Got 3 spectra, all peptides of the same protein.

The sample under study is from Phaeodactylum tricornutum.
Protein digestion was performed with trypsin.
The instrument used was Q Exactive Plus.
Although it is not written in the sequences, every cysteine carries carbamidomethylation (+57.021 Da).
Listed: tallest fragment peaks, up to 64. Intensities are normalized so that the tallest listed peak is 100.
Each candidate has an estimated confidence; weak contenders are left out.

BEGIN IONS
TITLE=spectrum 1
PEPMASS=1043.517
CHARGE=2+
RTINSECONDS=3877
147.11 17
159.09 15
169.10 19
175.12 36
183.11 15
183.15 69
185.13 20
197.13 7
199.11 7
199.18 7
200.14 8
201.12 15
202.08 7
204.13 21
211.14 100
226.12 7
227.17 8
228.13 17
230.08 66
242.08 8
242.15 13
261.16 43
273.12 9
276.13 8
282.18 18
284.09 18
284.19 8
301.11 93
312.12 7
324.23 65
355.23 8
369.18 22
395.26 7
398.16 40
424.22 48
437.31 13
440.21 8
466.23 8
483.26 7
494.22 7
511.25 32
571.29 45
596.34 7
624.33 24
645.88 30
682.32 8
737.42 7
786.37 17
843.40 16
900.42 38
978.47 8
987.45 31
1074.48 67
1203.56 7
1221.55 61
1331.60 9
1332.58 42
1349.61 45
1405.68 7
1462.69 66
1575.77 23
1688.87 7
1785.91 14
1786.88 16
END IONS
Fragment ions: {"y1 +K": 147.11, "y2 +G": 204.13, "y3 +G": 261.16, "y4 +Y": 424.22, "y5 +F": 571.29, "y7 +SQ": 786.37, "y8 +G": 843.40, "y9 +G": 900.42, "y10 +S": 987.45, "y10++": 494.22, "y11 +S": 1074.48, "y12 +F": 1221.55, "y13 +Q": 1349.61, "y14 +I": 1462.69, "y15 +I": 1575.77, "y16 +I": 1688.87, "y17 +P": 1785.91, "b2 +ND": 230.08, "b3 +A": 301.11, "b4 +P": 398.16, "b5 +I": 511.25, "b6 +I": 624.33, "b7 +I": 737.42, "y6-NH3": 682.32, "y13-H2O": 1331.60, "y13-NH3": 1332.58, "b3-NH3": 284.09, "a2": 202.08, "a3": 273.12, "a6": 596.34, "internal AP": 169.10, "internal PI-CO": 183.15, "internal II-CO": 199.18, "internal PI": 211.14, "internal II": 227.17, "internal IQ": 242.15, "internal QF": 276.13, "internal API": 282.18, "internal PII": 324.23, "internal IIQ": 355.23, "internal APII": 395.26, "internal PIII": 437.31}
Candidates, best first:
  NDAPIIIQFSSGGSQFYGGK	very high, 99%

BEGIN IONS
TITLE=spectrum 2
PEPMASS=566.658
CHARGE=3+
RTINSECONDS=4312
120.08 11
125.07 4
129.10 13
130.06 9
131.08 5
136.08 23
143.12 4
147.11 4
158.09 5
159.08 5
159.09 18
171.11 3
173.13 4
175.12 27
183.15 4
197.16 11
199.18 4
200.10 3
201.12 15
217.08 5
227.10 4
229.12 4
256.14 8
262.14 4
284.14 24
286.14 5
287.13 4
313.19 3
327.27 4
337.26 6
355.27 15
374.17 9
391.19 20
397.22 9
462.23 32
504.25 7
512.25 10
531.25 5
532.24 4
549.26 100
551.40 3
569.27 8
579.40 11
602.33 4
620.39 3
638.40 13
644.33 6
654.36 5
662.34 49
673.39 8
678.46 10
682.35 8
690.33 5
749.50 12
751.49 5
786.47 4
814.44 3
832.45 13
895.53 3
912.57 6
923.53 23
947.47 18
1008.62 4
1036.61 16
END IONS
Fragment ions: {"y1 +R": 175.12, "y3 +SE": 391.19, "y4 +A": 462.23, "y5 +S": 549.26, "y6 +L": 662.34, "y8 +GL": 832.45, "y9 +D": 947.47, "b3 +KLL": 355.27, "b5 +PW": 638.40, "b6 +I": 751.49, "b8 +DG": 923.53, "b9 +L": 1036.61, "y1-NH3": 158.09, "y2-NH3": 287.13, "y3-NH3": 374.17, "y5-H2O": 531.25, "y5-NH3": 532.24, "y6-H2O": 644.33, "y8-H2O": 814.44, "b3-H2O": 337.26, "b5-H2O": 620.39, "a3": 327.27, "a8": 895.53, "a9": 1008.62, "internal SA-CO": 131.08, "internal GL-CO": 143.12, "internal SA": 159.08, "internal GL": 171.11, "internal LS-CO": 173.13, "internal LS": 201.12, "internal SE": 217.08, "internal ID": 229.12, "internal PW-CO": 256.14, "internal PW": 284.14, "internal IDG": 286.14, "internal LPW": 397.22, "internal PWID": 512.25, "internal PWIDG": 569.27, "internal PWIDGL": 682.35, "immonium W": 159.09}
Candidates, best first:
  KLLPWIDGLLSASER	very high, 99%

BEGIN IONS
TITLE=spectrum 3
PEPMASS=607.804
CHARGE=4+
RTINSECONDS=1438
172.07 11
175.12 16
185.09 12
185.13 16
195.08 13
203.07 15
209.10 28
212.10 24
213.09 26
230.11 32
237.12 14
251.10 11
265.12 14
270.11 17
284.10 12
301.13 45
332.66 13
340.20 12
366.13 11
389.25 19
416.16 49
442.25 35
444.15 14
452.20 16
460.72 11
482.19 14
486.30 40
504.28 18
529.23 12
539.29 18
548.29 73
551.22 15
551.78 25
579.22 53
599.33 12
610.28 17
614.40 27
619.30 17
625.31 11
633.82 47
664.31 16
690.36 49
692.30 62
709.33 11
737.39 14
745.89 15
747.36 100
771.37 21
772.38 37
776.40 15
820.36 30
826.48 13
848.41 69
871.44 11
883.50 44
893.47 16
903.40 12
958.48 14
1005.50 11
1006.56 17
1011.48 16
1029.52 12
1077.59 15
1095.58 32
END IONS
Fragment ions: {"y3 +NKK": 389.25, "y4 +P": 486.30, "y5 +K": 614.40, "y7 +PD": 826.48, "y8 +G": 883.50, "y8++": 442.25, "y10 +PD": 1095.58, "y10++": 548.29, "y12++ +GN": 633.82, "y13++ +I": 690.36, "b2 +YH": 301.13, "b3 +D": 416.16, "b4 +Y": 579.22, "b5 +L": 692.30, "b6 +Q": 820.36, "y10-H2O++": 539.29, "y12-NH3++": 625.31, "y14-NH3++": 745.89, "b7-H2O": 903.40, "b7-H2O++": 452.20, "b18-H2O++": 1011.48, "a4": 551.22, "a5": 664.31, "internal GN": 172.07, "internal PD-CO": 185.09, "internal NP": 212.10, "internal PD": 213.09, "internal QT": 230.11, "internal PDG": 270.11, "internal KPN": 340.20, "internal PDGPD": 482.19, "internal PDGPDK": 610.28}
Candidates, best first:
  YHDYLQTQIGNPDGPDKPNKK	very high, 99%
Probable co-eluting peptide: SDYTGADDTIR (2+), giving y1 175.12, b2 203.07, b3 366.13, y4 504.28, y5 619.30, y7 747.36, y8 848.41

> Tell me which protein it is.
fructose-bisphosphate aldolase (FbaC2, Q84X64).

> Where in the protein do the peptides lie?
NDAPIIIQFSSGGSQFYGGK (109-128), KLLPWIDGLLSASER (170-184), YHDYLQTQIGNPDGPDKPNKK (366-386).

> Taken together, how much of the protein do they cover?
Covered: 56 of 439 residues = 13%.